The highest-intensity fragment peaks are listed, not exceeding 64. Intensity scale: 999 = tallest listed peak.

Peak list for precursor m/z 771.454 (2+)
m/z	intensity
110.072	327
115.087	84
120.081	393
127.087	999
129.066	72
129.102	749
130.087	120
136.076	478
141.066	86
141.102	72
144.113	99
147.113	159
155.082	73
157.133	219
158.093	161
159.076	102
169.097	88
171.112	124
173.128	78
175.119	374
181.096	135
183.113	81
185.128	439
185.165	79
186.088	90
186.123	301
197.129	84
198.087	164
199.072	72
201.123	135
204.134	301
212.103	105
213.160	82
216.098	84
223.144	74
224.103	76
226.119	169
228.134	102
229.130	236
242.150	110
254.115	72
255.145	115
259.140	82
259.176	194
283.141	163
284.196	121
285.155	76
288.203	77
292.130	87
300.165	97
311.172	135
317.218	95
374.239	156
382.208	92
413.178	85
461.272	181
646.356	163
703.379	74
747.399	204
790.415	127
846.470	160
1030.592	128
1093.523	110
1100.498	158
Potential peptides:
* LAGK(carb)VAIVTGGASGIGK (85%)
* (carb)-LAGKVAIVTGGASGIGK (5%)
The site of the modification is ambiguous.
Matched intensity: 39%; Bond coverage: 11 of 16; Residues whose order the peaks leave open: L1-A2, K4-V5, A6-I7, G10-A12
Explained peaks (first sequence):
  129.102 y1-H2O
  185.128 b2
  186.123 y2-H2O
  204.134 y2
  157.133 a2
  747.399 y9
  461.272 y5
  198.087 int TGG-H2O
  646.356 y8
  846.470 y10
  147.113 y1
  374.239 y4
  1030.592 y12
  284.196 int VAI
  130.087 y1-NH3
  242.150 b3
  228.134 int GIG
  300.165 int AGK(carb)
  317.218 y3
  186.088 int GGA
  216.098 int TGG

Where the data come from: The enzyme used for digestion was trypsin. Fragmentation technique: HCD.